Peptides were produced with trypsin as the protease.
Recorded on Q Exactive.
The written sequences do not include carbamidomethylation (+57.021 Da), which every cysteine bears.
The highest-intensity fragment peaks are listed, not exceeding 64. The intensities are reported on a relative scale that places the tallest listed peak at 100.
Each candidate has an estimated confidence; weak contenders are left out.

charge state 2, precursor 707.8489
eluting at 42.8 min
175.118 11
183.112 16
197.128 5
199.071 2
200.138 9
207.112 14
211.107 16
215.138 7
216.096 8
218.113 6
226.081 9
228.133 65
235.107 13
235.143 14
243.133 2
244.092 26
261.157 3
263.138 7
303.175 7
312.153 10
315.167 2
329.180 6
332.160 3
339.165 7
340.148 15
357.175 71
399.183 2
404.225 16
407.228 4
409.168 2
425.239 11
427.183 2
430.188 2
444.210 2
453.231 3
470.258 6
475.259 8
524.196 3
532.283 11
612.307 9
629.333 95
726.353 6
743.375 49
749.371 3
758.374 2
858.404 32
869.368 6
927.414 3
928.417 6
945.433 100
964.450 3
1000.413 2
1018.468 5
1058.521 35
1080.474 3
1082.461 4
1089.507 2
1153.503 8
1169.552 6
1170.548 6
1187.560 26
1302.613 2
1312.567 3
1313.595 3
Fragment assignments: 175.118: y1 +R, 303.175: y2 +Q, 404.225: y3 +T, 475.259: y4 +A, 532.283: y5 +G, 629.333: y6 +P, 315.167: y6++, 743.375: y7 +N, 858.404: y8 +D, 945.433: y9 +S, 1058.521: y10 +L, 1187.560: y11 +E, 228.133: b2 +LN, 357.175: b3 +E, 470.258: b4 +L, 612.307: y6-NH3, 726.353: y7-NH3, 927.414: y9-H2O, 1169.552: y11-H2O, 211.107: b2-NH3, 339.165: b3-H2O, 340.148: b3-NH3, 453.231: b4-NH3, 200.138: a2, 329.180: a3, 215.138: int. EL-CO, 216.096: int. NE-CO, 226.081: int. NE-H2O, 243.133: int. EL, 244.092: int. NE, 430.188: int. LSDN, 1170.548: y11-H2O isotope
Interpretation: LNELSDNPGATQR (confidence 99%)
Molecular formula: C57H95N19O23; Precursor mass error: -1.1 ppm; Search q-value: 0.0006; Measured neutral mass: 1413.683 Da; Residues the ladder does not order: L1-N2